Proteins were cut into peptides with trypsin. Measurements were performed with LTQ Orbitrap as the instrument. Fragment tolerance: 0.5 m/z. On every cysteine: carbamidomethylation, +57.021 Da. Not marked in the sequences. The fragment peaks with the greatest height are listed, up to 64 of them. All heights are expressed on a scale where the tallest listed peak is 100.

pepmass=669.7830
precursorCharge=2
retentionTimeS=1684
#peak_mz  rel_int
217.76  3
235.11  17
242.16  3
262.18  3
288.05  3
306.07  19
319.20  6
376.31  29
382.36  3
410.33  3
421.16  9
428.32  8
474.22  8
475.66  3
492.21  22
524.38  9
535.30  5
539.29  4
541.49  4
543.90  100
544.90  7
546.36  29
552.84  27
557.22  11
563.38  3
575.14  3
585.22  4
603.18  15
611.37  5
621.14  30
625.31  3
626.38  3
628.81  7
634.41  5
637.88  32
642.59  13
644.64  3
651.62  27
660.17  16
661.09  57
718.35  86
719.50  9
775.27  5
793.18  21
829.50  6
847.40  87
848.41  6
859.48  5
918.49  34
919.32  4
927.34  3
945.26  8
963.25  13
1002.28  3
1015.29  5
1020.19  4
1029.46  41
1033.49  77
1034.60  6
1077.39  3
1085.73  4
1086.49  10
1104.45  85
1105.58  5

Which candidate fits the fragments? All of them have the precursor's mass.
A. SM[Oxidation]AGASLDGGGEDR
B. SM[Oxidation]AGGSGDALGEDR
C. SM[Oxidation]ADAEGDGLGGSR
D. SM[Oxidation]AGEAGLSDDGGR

Candidate C. Compare the matched b and y ions: 7 for A, 9 for B, 21 for C and 10 for D.

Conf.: high
Peak assignments: 262.18 y2; 319.20 y3; 376.31 y4; 546.36 y6; 718.35 y8; 847.40 y9; 918.49 y10; 1033.49 y11; 1104.45 y12; 552.84 y12^2; 626.38 y13^2; 235.11 b2; 306.07 b3; 421.16 b4; 492.21 b5; 621.14 b6; 793.18 b8; 963.25 b10; 1077.39 b12; 829.50 y9-H2O; 1086.49 y12-H2O; 288.05 b3-H2O; 474.22 b5-H2O; 603.18 b6-H2O; 660.17 b7-H2O; 775.27 b8-H2O; 945.26 b10-H2O; 1002.28 b11-H2O; 719.50 y8 iso1; 848.41 y9 iso1; 919.32 y10 iso1; 1034.60 y11 iso1; 1105.58 y12 iso1